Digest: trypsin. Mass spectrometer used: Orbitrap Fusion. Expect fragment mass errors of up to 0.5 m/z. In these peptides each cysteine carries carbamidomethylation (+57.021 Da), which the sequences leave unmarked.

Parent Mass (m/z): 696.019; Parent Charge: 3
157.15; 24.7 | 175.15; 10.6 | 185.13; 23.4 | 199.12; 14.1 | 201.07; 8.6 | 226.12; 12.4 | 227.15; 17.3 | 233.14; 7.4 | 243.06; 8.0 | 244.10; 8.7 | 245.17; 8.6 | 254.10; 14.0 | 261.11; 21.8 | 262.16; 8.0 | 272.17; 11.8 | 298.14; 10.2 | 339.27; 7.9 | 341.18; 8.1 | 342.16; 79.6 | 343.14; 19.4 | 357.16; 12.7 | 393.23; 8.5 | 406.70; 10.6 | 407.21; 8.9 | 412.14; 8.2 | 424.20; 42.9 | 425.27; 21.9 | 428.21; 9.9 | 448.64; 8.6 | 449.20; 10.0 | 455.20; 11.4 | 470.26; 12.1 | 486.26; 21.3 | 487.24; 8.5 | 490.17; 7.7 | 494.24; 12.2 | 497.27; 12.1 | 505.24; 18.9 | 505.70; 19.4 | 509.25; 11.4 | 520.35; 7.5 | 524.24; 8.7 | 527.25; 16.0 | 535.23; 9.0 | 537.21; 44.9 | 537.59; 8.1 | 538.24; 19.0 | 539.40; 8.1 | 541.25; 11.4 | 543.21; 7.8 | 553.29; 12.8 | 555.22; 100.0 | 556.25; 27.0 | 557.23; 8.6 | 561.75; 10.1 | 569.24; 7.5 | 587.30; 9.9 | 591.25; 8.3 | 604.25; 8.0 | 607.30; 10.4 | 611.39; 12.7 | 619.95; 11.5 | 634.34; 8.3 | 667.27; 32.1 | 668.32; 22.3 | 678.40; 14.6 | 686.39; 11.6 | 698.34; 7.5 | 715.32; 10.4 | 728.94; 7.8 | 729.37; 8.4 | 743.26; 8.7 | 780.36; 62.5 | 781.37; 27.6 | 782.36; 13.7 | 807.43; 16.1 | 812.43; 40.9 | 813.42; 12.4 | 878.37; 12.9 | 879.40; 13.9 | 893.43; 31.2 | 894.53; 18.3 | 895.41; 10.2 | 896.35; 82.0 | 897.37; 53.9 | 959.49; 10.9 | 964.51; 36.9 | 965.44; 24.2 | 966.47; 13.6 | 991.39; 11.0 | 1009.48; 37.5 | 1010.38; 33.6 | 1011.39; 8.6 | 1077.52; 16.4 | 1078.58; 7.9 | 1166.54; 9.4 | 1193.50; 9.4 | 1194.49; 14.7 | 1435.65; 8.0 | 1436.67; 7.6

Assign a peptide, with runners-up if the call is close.
  HGSSSVPEDLLAIINEYGGK	99%

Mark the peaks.
b4++: 185.13
y3-H2O: 243.06
y3-NH3: 244.10
a3: 254.10
y3: 261.11
a4: 341.18
y4-NH3: 407.21
y4: 424.20
a5: 428.21
b9++: 448.64
b10++: 505.70
a6: 527.25
y5-H2O: 535.23
b6-H2O: 537.21
y5: 553.29
b6: 555.22
b6 isotope: 556.25
b11++: 561.75
y6: 667.27
y7: 780.36
b9-H2O: 878.37
y8: 893.43
y8 isotope: 894.53
b9: 896.35
b9 isotope: 897.37
y9: 964.51
y9 isotope: 965.44
b10-H2O: 991.39
b10: 1009.48
y10: 1077.52
y10 isotope: 1078.58
b12: 1193.50

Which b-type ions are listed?
b4, b6, b9, b10, b11 and b12.

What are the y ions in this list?
y3, y4, y5, y6, y7, y8, y9 and y10.